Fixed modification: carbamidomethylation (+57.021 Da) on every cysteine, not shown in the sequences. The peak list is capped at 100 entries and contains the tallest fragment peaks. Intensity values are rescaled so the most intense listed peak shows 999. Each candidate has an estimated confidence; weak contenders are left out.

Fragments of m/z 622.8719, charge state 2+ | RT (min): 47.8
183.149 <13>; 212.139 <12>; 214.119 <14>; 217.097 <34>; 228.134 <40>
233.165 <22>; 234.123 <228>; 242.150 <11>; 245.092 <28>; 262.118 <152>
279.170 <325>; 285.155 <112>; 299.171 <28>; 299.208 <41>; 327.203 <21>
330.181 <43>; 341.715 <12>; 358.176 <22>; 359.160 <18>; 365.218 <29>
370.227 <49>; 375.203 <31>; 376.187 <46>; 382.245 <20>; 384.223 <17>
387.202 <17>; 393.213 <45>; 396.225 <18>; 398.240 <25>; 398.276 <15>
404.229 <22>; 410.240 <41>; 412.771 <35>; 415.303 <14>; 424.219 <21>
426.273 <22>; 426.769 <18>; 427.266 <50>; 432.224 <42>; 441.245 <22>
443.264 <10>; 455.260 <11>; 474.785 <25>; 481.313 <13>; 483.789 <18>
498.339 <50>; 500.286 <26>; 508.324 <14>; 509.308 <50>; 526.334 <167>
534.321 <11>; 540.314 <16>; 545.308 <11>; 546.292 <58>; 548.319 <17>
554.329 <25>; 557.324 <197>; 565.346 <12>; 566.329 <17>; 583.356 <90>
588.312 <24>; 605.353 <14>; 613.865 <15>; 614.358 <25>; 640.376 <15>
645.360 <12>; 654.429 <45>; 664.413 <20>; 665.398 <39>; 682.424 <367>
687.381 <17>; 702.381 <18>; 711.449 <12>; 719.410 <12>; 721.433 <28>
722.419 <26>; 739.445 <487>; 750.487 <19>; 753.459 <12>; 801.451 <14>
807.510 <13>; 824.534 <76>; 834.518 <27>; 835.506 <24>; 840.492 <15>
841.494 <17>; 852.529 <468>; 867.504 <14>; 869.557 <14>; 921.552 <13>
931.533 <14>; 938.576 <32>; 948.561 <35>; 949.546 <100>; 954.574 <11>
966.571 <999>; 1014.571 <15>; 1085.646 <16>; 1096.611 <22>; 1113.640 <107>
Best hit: KGLQVGVGINFL
ID confidence: confident, 99%
Other candidates: none
Mods: none | Monoisotopic mass: 1243.7289 Da | Explained intensity: 87% | Bond coverage: 9 of 11 | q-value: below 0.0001 | Source protein: Putative mitochondrial outer membrane beta-barrel protein (CTHT_0046540, G0S9N6) | Protein's organism: Chaetomium thermophilum | Neutral mass: 1243.729 Da | Residues whose order the peaks leave open: K1-L3
Fragment ions: {"b10": 966.571, "b8": 739.445, "b9": 852.529, "b7": 682.424, "y2": 279.170, "internal NF-CO": 234.123, "b11^2+": 557.324, "b5": 526.334, "internal NF": 262.118, "internal QVG": 285.155, "b11": 1113.640, "b10-NH3": 949.546, "b6": 583.356, "a9": 824.534, "y5-NH3": 546.292, "a5": 498.339, "b4": 427.266, "b5-NH3": 509.308, "b8^2+": 370.227, "y3-NH3": 376.187, "y3": 393.213, "a7": 654.429, "internal GINF": 432.224, "b4-NH3": 410.240, "b3": 299.208, "internal QV": 228.134, "b7-NH3": 665.398, "b10-H2O": 948.561, "a10": 938.576, "y3-H2O": 375.203, "internal GLQ": 299.171, "b8-H2O": 721.433, "b9-H2O": 834.518, "b8-NH3": 722.419, "internal GLQV": 398.240, "b10-H2O^2+": 474.785, "p-NH3^2+": 614.358, "b9-NH3": 835.506, "b11-NH3": 1096.611, "internal GVGI": 327.203, "b7-H2O": 664.413, "y7-NH3": 702.381, "b10^2+": 483.789, "b9^2+": 426.769, "b6-NH3": 566.329, "internal QVGV": 384.223, "b11-H2O^2+": 548.319, "a11": 1085.646, "p-H2O^2+": 613.865, "y8-NH3": 801.451, "b5-H2O": 508.324, "internal GVG": 214.119, "a8": 711.449, "b7^2+": 341.715, "y6-NH3": 645.360, "y7": 719.410, "b6-H2O": 565.346, "internal LQ": 242.150}

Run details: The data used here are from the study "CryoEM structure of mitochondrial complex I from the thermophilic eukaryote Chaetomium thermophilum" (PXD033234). Source organism: Thermochaetoides thermophila. Mitochondrial complex I was purified from the thermophilic fungus Chaetomium thermophilum for a cryo-EM structure study. A single proteomic run checks the protein composition of the purified complex. Sample details: material: purified mitochondrial complex I. The peptides come from proteins digested with trypsin. Data were collected with HCD fragmentation on Orbitrap Fusion Lumos.